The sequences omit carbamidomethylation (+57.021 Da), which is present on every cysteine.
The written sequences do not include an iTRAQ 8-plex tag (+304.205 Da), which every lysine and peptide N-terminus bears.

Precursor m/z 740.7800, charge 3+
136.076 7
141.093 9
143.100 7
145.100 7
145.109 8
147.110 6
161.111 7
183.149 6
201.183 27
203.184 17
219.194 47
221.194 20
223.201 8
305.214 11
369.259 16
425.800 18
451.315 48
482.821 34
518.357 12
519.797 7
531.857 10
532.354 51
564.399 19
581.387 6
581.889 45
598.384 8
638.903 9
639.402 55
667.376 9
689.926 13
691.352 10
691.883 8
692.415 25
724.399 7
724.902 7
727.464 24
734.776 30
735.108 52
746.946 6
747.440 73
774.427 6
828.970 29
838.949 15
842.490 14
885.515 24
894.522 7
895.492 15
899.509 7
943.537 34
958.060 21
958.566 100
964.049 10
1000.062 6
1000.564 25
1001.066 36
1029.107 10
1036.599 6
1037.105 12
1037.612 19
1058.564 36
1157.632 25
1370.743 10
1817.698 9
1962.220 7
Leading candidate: KINVVDTDYLK
Assignment confidence: almost certain
PTMs: only the fixed ones
Precursor error: -5.0 ppm
Explained intensity: 53%
Bond coverage: 10 of 10
Precursor neutral mass: 2219.318 Da
Assignments: 451.32 = y1+; 564.40 = y2+; 727.46 = y3+; 842.49 = y4+; 943.54 = y5+; 1058.56 = y6+; 1157.63 = y7+; 1370.74 = y9+; 369.26 = b1++; 425.80 = b2++; 482.82 = b3++; 532.35 = b4++; 581.89 = b5++; 639.40 = b6++; 689.93 = b7++; 747.44 = b8++; 828.97 = b9++; 885.52 = b10++; 734.78 = precursor-H2O+++; 735.11 = precursor-NH3+++; 136.08 = imm. Y; 305.21 = whole tag

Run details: Organism(s): Phaeodactylum tricornutum. Sample details: material: cells; fraction: fraction 1. Recorded on LTQ Orbitrap Velos.